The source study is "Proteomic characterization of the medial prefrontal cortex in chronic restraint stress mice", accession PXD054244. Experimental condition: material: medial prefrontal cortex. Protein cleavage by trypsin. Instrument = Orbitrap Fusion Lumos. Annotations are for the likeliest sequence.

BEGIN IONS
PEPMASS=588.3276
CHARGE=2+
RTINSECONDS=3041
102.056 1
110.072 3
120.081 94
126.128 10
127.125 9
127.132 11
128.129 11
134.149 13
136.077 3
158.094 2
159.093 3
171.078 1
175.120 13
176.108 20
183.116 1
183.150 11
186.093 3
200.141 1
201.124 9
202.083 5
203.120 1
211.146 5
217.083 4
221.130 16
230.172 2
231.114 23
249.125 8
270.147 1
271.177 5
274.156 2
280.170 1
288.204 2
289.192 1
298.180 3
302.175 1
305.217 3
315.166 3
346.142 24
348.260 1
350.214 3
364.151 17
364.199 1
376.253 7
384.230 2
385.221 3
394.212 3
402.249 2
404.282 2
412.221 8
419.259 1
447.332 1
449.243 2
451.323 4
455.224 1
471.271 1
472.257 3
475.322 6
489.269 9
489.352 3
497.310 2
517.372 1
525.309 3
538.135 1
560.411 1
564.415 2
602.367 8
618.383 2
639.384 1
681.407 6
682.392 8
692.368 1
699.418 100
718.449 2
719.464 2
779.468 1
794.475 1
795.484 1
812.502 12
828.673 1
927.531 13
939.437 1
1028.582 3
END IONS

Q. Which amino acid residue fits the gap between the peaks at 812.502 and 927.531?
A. That is a gap of 115.029, so it matches aspartate (D) (residue mass 115.027).

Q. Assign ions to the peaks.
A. 175.12 y1 +R, 288.20 y2 +I, 402.25 y3 +N, 602.37 y5 +IS, 699.42 y6 +P, 350.21 y6^2, 812.50 y7 +I, 927.53 y8 +D, 1028.58 y9 +T, 249.13 b2 +FT, 364.15 b3 +D, 158.09 y1-NH3, 271.18 y2-NH3, 385.22 y3-NH3, 471.27 y4-H2O, 472.26 y4-NH3, 681.41 y6-H2O, 682.39 y6-NH3, 795.48 y7-NH3, 231.11 b2-H2O, 346.14 b3-H2O, 221.13 a2, 183.12 internal IS-H2O, 183.15 internal IP-CO, 201.12 internal IS, 202.08 internal SN, 211.15 internal IP, 217.08 internal TD, 280.17 internal PIS-H2O, 298.18 internal PIS, 315.17 internal ISN, 412.22 internal PISN, 525.31 internal PISNI, 120.08 imm(F)

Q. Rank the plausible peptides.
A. FTDIPISNIR
Posterior probability: 0.99

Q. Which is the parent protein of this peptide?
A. Dihydrolipoyllysine-residue acetyltransferase component of pyruvate dehydrogenase complex, mitochondrial (Dlat, Q8BMF4), residues 415 to 424.